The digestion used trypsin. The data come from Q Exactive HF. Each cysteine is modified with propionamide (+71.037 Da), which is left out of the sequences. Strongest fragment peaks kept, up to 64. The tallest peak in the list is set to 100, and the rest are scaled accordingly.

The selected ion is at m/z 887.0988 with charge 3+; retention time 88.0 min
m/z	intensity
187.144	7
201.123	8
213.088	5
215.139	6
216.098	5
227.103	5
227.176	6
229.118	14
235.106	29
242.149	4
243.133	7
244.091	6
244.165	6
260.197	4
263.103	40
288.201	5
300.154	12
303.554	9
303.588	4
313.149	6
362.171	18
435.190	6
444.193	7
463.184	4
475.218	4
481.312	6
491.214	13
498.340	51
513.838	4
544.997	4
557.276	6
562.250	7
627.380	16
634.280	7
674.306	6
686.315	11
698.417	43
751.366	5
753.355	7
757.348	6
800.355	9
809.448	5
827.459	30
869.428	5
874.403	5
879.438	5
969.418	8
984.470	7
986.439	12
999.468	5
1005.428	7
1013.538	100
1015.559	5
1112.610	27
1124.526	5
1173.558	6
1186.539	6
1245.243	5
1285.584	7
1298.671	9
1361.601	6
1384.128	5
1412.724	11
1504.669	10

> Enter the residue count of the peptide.
The peptide is 22 residues long.

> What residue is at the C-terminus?
R (arginine).

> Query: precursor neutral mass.
The value is 2658.275 Da, the product of (m/z − 1.00728) and 3.

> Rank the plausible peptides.
1) DFVEAPSQMLENWVWEAEPLLR (confidence 0.99)

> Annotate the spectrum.
201.12 internal VE-28, 215.14 internal LE-28, 216.10 internal SQ, 227.10 internal EP, 227.18 internal LL, 229.12 internal VE, 235.11 a2, 243.13 internal LE, 244.09 internal EN, 263.10 b2, 288.20 y2, 300.15 internal VEA, 313.15 internal PSQ, 362.17 b3, 444.19 internal PSQM, 481.31 y4-17, 491.21 b4, 498.34 y4, 557.28 internal PSQML, 562.25 b5, 627.38 y5, 686.32 internal PSQMLE, 698.42 y6, 809.45 y7-18, 827.46 y7, 874.40 b8, 1005.43 b9, 1013.54 y8, 1112.61 y9, 1298.67 y10, 1361.60 b12, 1412.72 y11